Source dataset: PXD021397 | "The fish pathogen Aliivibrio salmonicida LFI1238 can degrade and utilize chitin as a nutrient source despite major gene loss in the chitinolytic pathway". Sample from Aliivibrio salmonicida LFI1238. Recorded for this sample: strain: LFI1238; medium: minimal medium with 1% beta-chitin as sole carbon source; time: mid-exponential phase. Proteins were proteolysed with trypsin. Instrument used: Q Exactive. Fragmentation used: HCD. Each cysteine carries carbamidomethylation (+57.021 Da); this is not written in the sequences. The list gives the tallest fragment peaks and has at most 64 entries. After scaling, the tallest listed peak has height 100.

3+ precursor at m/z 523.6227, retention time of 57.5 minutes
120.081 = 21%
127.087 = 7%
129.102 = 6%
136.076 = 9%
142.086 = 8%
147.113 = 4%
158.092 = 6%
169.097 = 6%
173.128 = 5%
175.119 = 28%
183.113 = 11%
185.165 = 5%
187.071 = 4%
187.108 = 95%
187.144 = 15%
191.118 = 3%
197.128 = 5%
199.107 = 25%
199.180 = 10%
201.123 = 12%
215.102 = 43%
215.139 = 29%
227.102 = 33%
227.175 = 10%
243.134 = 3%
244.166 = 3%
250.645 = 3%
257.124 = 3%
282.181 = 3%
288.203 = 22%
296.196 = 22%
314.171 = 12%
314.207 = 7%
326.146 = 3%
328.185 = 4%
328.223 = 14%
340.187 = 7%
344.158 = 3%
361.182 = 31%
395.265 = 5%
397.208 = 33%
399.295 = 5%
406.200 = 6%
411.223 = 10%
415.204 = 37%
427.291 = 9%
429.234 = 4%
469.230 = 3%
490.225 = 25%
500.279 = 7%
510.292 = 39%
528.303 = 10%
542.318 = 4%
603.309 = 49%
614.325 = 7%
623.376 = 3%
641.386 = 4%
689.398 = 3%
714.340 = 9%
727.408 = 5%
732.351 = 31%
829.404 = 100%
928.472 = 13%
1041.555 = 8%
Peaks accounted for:
175.119 → y1 +R
361.182 → y3 +GE
490.225 → y4 +E
603.309 → y5 +L
732.351 → y6 +E
829.404 → y7 +P
415.204 → y7²⁺
928.472 → y8 +V
1041.555 → y9 +I
215.102 → b2 +DV
314.171 → b3 +V
528.303 → b5 +TL
641.386 → b6 +I
158.092 → y1-NH3
344.158 → y3-NH3
714.340 → y6-H2O
406.200 → y7-H2O²⁺
397.208 → b4-H2O
510.292 → b5-H2O
623.376 → b6-H2O
187.108 → a2
173.128 → VT-CO internal
183.113 → VT-H2O internal
187.071 → EG internal
187.144 → TL-CO internal
197.128 → VP internal
199.107 → PE-CO internal
199.180 → LI-CO internal
201.123 → VT internal
215.139 → TL internal
227.102 → PE internal
227.175 → LI internal
243.134 → EL internal
296.196 → VTL-H2O internal
314.207 → VTL internal
328.223 → TLI internal
340.187 → PEL internal
427.291 → VTLI internal
469.230 → PELE internal
Best match: DVVTLIVPELEGER (99%)
Modified residues: none | Calculated mass: 1567.8457 Da | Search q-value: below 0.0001 | Protein: Ribosomal RNA small subunit methyltransferase G (gidB, B6EHU7) | Residues: 187-200 | Order not fixed by the main ion series: D1-V2, T4-L5, G12-E13